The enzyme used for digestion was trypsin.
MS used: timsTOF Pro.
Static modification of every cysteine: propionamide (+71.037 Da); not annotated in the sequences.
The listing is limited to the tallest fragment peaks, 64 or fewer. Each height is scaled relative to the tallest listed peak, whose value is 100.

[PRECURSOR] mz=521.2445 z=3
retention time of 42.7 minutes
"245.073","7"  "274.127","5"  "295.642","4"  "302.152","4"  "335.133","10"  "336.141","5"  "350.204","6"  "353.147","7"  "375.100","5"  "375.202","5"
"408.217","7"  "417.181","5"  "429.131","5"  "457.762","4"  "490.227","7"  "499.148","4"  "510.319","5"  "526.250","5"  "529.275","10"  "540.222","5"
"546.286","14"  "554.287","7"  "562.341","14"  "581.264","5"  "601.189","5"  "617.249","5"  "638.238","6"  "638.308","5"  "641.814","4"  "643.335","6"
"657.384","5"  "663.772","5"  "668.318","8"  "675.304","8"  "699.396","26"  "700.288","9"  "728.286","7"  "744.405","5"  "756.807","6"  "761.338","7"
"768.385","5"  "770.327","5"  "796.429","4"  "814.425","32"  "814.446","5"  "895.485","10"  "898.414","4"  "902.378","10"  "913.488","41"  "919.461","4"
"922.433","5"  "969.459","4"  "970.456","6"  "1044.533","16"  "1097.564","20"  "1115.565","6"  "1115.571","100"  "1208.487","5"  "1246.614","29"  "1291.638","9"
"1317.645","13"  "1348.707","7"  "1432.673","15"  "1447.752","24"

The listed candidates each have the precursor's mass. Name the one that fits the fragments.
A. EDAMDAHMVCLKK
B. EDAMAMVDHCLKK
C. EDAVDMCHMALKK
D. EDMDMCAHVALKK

B - EDAMAMVDHCLKK. Number of matched b and y ions: 6 for A, 11 for B, 4 for C and 3 for D.

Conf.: 99%
Fragment ions:
- 245.073: b2+
- 302.152: AMV internal
- 350.204: y5++
- 417.181: AMVD internal
- 540.222: DHCL internal
- 562.341: y4+
- 699.396: y5+
- 814.425: y6+
- 895.485: y7-H2O+
- 913.488: y7+
- 1044.533: y8+
- 1097.564: y9-H2O+
- 1115.571: y9+
- 1246.614: y10+
- 1317.645: y11+
- 1432.673: y12+